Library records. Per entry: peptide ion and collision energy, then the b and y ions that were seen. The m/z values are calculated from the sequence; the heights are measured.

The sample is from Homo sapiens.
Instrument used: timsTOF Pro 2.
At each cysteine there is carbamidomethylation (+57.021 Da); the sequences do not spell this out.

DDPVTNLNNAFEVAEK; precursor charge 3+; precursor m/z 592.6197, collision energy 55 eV
231.061 85.3 <b(2)>
276.155 100.0 <y(2)>
328.114 54.7 <b(3)>
347.193 73.7 <y(3)>
397.208 42.1 <y(7)²⁺>
446.261 53.7 <y(4)>
575.304 62.1 <y(5)>
642.273 69.5 <b(6)>
722.372 93.7 <y(6)>
793.409 41.1 <y(7)>
907.452 21.1 <y(8)>
983.443 37.9 <b(9)>
1021.495 34.7 <y(9)>
1054.480 44.2 <b(10)>
1349.670 29.5 <y(12)>

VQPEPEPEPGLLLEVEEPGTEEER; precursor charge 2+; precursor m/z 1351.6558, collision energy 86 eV
175.119 46.5 <y(1)>
228.134 38.6 <b(2)>
304.162 45.6 <y(2)>
433.204 100.0 <y(3)>
454.230 63.4 <b(4)>
663.294 46.5 <y(5)>
680.325 52.5 <b(6)>
720.316 50.5 <y(6)>
817.369 31.7 <y(7)>
906.420 61.4 <b(8)>
946.411 42.6 <y(8)>
1075.454 78.2 <y(9)>
1174.522 34.6 <y(10)>
1286.663 31.7 <b(12)>
1303.565 51.5 <y(11)>
1416.649 25.7 <y(12)>
1528.789 25.7 <b(14)>
1529.733 9.9 <y(13)>
1756.900 32.7 <b(16)>
1796.891 39.6 <y(16)>
1885.943 9.9 <b(17)>

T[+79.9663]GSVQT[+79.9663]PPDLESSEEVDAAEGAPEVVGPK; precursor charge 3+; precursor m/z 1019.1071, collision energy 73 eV
244.166 21.8 <y(2)>
301.187 84.6 <y(3)>
326.075 31.7 <b(3)>
363.213 27.3 <y(7)²⁺>
400.255 51.0 <y(4)>
491.764 13.8 <y(10)²⁺>
499.324 29.2 <y(5)>
527.282 12.7 <y(11)²⁺>
553.202 17.4 <b(5)>
620.314 17.1 <y(13)²⁺>
628.366 19.0 <y(6)>
669.849 20.7 <y(14)²⁺>
725.419 100.0 <y(7)>
734.216 16.5 <b(6)>
734.370 16.0 <y(15)²⁺>
796.456 21.2 <y(8)>
853.478 76.9 <y(9)>
928.321 3.9 <b(8)>
950.445 17.6 <y(19)²⁺>
982.520 50.4 <y(10)>
1006.987 7.4 <y(20)²⁺>
1043.348 22.9 <b(9)>
1053.557 41.6 <y(11)>
1124.595 16.8 <y(12)>
1156.432 12.4 <b(10)>
1161.553 14.1 <y(23)²⁺>
1239.622 33.3 <y(13)>
1285.475 6.9 <b(11)>
1338.690 6.9 <y(14)>
1372.507 19.6 <b(12)>
1459.539 6.3 <b(13)>
1467.733 2.5 <y(15)>
1588.582 10.7 <b(14)>
1596.775 10.7 <y(16)>
1683.807 10.7 <y(17)>
1717.624 5.8 <b(15)>
1816.693 9.9 <b(16)>
1931.719 12.7 <b(17)>

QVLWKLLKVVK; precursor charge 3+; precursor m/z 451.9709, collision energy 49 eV
246.181 93.1 <y(2)>
345.250 10.3 <y(3)>
473.345 100.0 <y(4)>
586.429 63.2 <y(5)>
699.513 62.1 <y(6)>

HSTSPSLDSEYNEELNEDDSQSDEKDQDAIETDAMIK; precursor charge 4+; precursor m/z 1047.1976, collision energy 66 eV
225.098 54.6 <b(2)>
255.619 75.6 <b(5)²⁺>
299.135 69.7 <b(6)²⁺>
339.678 63.9 <y(6)²⁺>
391.237 80.7 <y(3)>
413.178 47.9 <b(4)>
413.190 100.0 <b(8)²⁺>
460.742 56.3 <y(8)²⁺>
462.274 43.7 <y(4)>
510.231 30.2 <b(5)>
521.228 58.0 <b(10)²⁺>
577.301 40.3 <y(5)>
597.263 52.1 <b(6)>
602.759 34.4 <b(11)²⁺>
659.781 56.3 <b(12)²⁺>
678.349 43.7 <y(6)>
710.347 42.0 <b(7)>
724.302 56.3 <b(13)²⁺>
739.364 78.2 <y(13)²⁺>
788.824 56.3 <b(14)²⁺>
803.885 47.9 <y(14)²⁺>
807.392 7.6 <y(7)>
825.374 86.6 <b(8)>
845.366 7.6 <b(15)²⁺>
904.915 58.0 <y(16)²⁺>
912.406 16.8 <b(9)>
920.476 21.0 <y(8)>
966.908 79.8 <b(17)²⁺>
991.513 43.7 <y(9)>
1012.460 52.1 <y(18)²⁺>
1024.422 44.5 <b(18)²⁺>
1041.448 67.2 <b(10)>
1069.973 42.8 <y(19)²⁺>
1106.540 39.5 <y(10)>
1127.487 73.9 <y(20)²⁺>
1192.008 47.9 <y(21)²⁺>
1204.512 21.0 <b(11)>
1232.997 63.0 <b(22)²⁺>
1234.598 20.2 <y(11)>
1249.030 87.4 <y(22)²⁺>
1290.510 40.3 <b(23)²⁺>
1305.572 54.6 <y(23)²⁺>
1318.555 40.3 <b(12)>
1349.625 31.9 <y(12)>
1355.031 55.5 <b(24)²⁺>
1370.093 55.5 <y(24)²⁺>
1434.614 19.3 <y(25)²⁺>
1447.597 9.2 <b(13)>
1476.592 37.8 <b(26)²⁺>
1477.720 25.2 <y(13)>
1491.636 38.6 <y(26)²⁺>
1573.167 39.5 <y(27)²⁺>
1576.640 37.0 <b(14)>
1606.763 37.8 <y(14)>
1633.654 37.0 <b(29)²⁺>

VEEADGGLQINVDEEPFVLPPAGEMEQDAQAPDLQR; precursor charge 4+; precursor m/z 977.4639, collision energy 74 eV
229.118 81.3 <b(2)>
266.148 30.7 <y(4)²⁺>
303.178 39.2 <y(2)>
314.674 53.6 <y(5)²⁺>
358.161 48.2 <b(3)>
414.222 36.7 <y(7)²⁺>
416.262 62.6 <y(3)>
429.198 31.9 <b(4)>
507.254 45.2 <y(9)²⁺>
531.289 21.1 <y(4)>
544.225 30.7 <b(5)>
628.341 48.2 <y(5)>
699.378 100.0 <y(6)>
701.325 39.8 <y(12)²⁺>
771.352 27.1 <b(8)>
827.437 44.6 <y(7)>
878.402 37.4 <y(16)²⁺>
898.474 27.7 <y(8)>
899.411 51.2 <b(9)>
926.928 50.6 <y(17)²⁺>
983.470 32.5 <y(18)²⁺>
1012.495 15.7 <b(10)>
1013.501 27.1 <y(9)>
1126.537 31.3 <b(11)>
1141.560 5.4 <y(10)>
1225.606 6.0 <b(12)>
1401.643 13.9 <y(12)>
1587.707 11.4 <y(14)>
1598.718 30.7 <b(15)>
1755.797 14.5 <y(16)>
1852.849 5.4 <y(17)>

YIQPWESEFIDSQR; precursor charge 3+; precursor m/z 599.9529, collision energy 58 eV
175.119 43.0 <y(1)>
277.155 4.4 <b(2)>
303.178 15.2 <y(2)>
390.210 100.0 <y(3)>
405.213 17.8 <b(3)>
502.266 20.7 <b(4)>
505.237 35.5 <y(4)>
618.321 17.0 <y(5)>
765.389 57.0 <y(6)>
894.432 30.7 <y(7)>
981.464 15.9 <y(8)>
1033.463 23.7 <b(8)>
1110.506 22.6 <y(9)>
1296.585 17.0 <y(10)>

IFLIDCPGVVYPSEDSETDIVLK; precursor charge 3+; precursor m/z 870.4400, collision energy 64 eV
260.197 43.0 <y(2)>
374.244 25.0 <b(3)>
472.349 29.0 <y(4)>
487.328 49.0 <b(4)>
602.355 46.0 <b(5)>
666.830 100.0 <y(12)²⁺>
762.385 65.0 <b(6)>
817.467 13.0 <y(7)>
904.499 58.0 <y(8)>
916.460 40.0 <b(8)>
924.467 41.0 <y(17)²⁺>
1015.528 71.0 <b(9)>
1019.526 26.0 <y(9)>
1114.597 39.0 <b(10)>
1148.568 41.0 <y(10)>
1235.600 51.0 <y(11)>
1332.653 26.0 <y(12)>
1495.716 80.0 <y(13)>

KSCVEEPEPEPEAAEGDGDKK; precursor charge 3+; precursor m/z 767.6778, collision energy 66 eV
275.208 98.9 <y(2)>
447.256 60.4 <y(4)>
475.233 30.8 <b(4)>
510.236 100.0 <y(10)²⁺>
558.762 61.5 <y(11)²⁺>
733.319 82.4 <b(6)>
748.347 86.8 <y(7)>
819.384 57.1 <y(8)>
830.371 43.9 <b(7)>
890.421 54.9 <y(9)>
959.414 45.0 <b(8)>
1019.464 24.2 <y(10)>
1056.467 97.8 <b(9)>
1116.517 78.0 <y(11)>
1185.509 11.0 <b(10)>

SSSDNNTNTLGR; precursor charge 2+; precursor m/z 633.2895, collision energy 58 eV
232.140 84.0 <y(2)>
377.130 28.0 <b(4)>
446.272 70.7 <y(4)>
560.315 98.7 <y(5)>
661.363 53.3 <y(6)>
775.406 72.0 <y(7)>
889.449 73.3 <y(8)>
1004.476 88.0 <y(9)>
1091.460 100.0 <b(11)>
1091.508 53.3 <y(10)>

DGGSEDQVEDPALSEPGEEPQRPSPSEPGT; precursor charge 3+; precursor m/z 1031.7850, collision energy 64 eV
274.140 100.0 <y(3)>
317.109 30.6 <b(4)>
446.152 46.5 <b(5)>
587.267 29.9 <y(6)>
641.307 38.2 <y(12)²⁺>
689.237 25.5 <b(7)>
771.352 19.8 <y(8)>
782.866 58.0 <y(15)²⁺>
788.306 46.5 <b(8)>
847.387 34.4 <y(16)²⁺>
890.903 23.6 <y(17)²⁺>
917.348 12.7 <b(9)>
1031.490 30.6 <y(20)²⁺>
1032.375 54.2 <b(10)>
1055.512 34.4 <y(10)>
1152.564 33.1 <y(11)>
1162.001 31.2 <b(22)²⁺>
1200.465 29.9 <b(12)>
1281.607 27.4 <y(12)>
1313.549 18.5 <b(13)>
1410.608 37.6 <b(27)²⁺>
1467.671 19.1 <y(14)>
1529.624 17.2 <b(15)>
1564.724 35.7 <y(15)>
1780.798 28.7 <y(17)>
1812.741 14.6 <b(18)>
1941.783 11.5 <b(19)>

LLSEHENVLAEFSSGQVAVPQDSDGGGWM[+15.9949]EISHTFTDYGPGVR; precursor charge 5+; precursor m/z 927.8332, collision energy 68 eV
227.175 23.3 <b(2)>
274.187 22.6 <y(2)>
314.207 22.6 <b(3)>
331.209 39.6 <y(3)>
412.201 30.2 <b(7)²⁺>
428.262 19.4 <y(4)>
443.250 18.4 <b(4)>
461.735 34.7 <b(8)²⁺>
485.283 25.7 <y(5)>
506.248 23.6 <y(9)²⁺>
553.796 36.1 <b(10)²⁺>
580.309 3.8 <b(5)>
618.317 16.0 <b(11)²⁺>
625.302 12.5 <y(11)²⁺>
648.346 100.0 <y(6)>
668.818 21.5 <y(12)²⁺>
691.851 30.2 <b(12)²⁺>
709.352 28.5 <b(6)>
725.360 20.5 <y(13)²⁺>
735.367 30.2 <b(13)²⁺>
763.373 19.8 <y(7)>
807.394 14.6 <b(15)²⁺>
823.394 36.8 <b(7)>
863.399 6.6 <y(15)²⁺>
864.421 26.0 <y(8)>
871.423 22.6 <b(16)²⁺>
920.957 25.7 <b(17)²⁺>
922.463 46.2 <b(8)>
956.476 17.4 <b(18)²⁺>
984.949 16.0 <y(17)²⁺>
1011.489 15.3 <y(9)>
1013.460 19.4 <y(18)²⁺>
1035.547 44.4 <b(9)>
1041.971 21.2 <y(19)²⁺>
1106.584 20.8 <b(10)>
1112.537 11.5 <y(10)>
1143.000 18.4 <y(21)²⁺>
1200.514 16.7 <y(22)²⁺>
1235.627 37.5 <b(11)>
1249.596 16.3 <y(11)>
1264.543 30.6 <y(23)²⁺>
1313.069 34.4 <y(24)²⁺>
1336.628 20.5 <y(12)>
1362.641 4.9 <b(27)²⁺>
1382.695 6.6 <b(12)>
1398.122 15.3 <y(26)²⁺>
1449.712 3.5 <y(13)>
1455.681 12.5 <b(28)²⁺>
1469.727 7.3 <b(13)>
1578.755 12.2 <y(14)>
1613.781 12.5 <b(15)>
1725.790 11.1 <y(15)>
1741.839 18.4 <b(16)>

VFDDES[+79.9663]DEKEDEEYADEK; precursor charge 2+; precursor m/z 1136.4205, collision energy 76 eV
247.144 33.5 <b(2)>
276.155 51.6 <y(2)>
362.171 34.8 <b(3)>
391.182 71.0 <y(3)>
462.219 48.0 <y(4)>
477.198 35.3 <b(4)>
606.241 10.0 <b(5)>
625.283 100.0 <y(5)>
754.325 38.5 <y(6)>
773.239 11.8 <b(6)>
883.368 10.0 <y(7)>
888.266 29.9 <b(7)>
998.395 16.7 <y(8)>
1017.308 11.8 <b(8)>
1127.438 30.3 <y(9)>
1145.403 20.4 <b(9)>
1255.532 12.7 <y(10)>
1274.446 10.9 <b(10)>
1384.575 11.8 <y(11)>
1389.473 14.5 <b(11)>
1499.602 14.9 <y(12)>
1518.516 11.3 <b(12)>
1647.558 4.5 <b(13)>
1666.600 25.8 <y(13)>
1810.621 19.0 <b(14)>
1881.659 4.1 <b(15)>
1910.670 11.8 <y(15)>
1996.686 10.0 <b(16)>

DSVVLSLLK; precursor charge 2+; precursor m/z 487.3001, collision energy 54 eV
203.066 49.4 <b(2)>
260.197 100.0 <y(2)>
302.135 34.3 <b(3)>
373.281 28.9 <y(3)>
460.313 46.4 <y(4)>
573.397 24.7 <y(5)>
672.465 48.8 <y(6)>
771.534 42.8 <y(7)>